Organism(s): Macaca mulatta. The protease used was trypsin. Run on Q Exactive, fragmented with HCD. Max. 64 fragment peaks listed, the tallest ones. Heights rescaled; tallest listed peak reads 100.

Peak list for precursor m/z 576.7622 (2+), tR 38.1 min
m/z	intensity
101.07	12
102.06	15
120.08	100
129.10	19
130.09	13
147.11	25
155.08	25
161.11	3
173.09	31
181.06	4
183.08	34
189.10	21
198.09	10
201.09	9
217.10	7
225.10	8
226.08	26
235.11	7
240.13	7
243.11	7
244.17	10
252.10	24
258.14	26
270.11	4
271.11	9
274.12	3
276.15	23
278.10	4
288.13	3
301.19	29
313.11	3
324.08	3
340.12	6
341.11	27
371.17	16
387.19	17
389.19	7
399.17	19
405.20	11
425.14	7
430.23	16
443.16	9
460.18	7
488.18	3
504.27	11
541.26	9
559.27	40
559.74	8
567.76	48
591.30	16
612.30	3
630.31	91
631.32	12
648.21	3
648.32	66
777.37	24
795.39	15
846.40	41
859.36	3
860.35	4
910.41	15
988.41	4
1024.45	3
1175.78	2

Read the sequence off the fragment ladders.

Precursor m/z 576.7622 at 2+ works out to 1151.510 Da neutral mass.

y series, read from the C-terminus, starting from water plus a proton (19.018):
y1 147.11: +128.09 = K
y2 276.15: +129.04 = E
y3 405.20: +129.05 = E
y4 504.27: +99.07 = V
y5 591.30: +87.03 = S
y6 648.32: +57.02 = G
y7 795.39: +147.07 = F
y8 910.41: +115.02 = D
y9 1024.45: +114.04 = N
Step from the last y ion to MH+: 128.07 = Q

The spectrum matches QNDFGSVEEK, whose calculated mass is 1151.509 Da.

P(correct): 0.99
Assigned peaks: 147.11 (y1); 276.15 (y2); 405.20 (y3); 504.27 (y4); 591.30 (y5); 648.32 (y6); 795.39 (y7); 910.41 (y8); 1024.45 (y9); 243.11 (b2); 129.10 (y1-H2O); 130.09 (y1-NH3); 258.14 (y2-H2O); 387.19 (y3-H2O); 630.31 (y6-H2O); 777.37 (y7-H2O); 389.19 (y7-H2O 2+); 225.10 (b2-H2O); 226.08 (b2-NH3); 340.12 (b3-H2O); 341.11 (b3-NH3); 488.18 (b4-NH3); 859.36 (b8-H2O); 988.41 (b9-H2O); 101.07 (a1); 567.76 (p-H2O 2+); 102.06 (imm(E)); 120.08 (imm(F))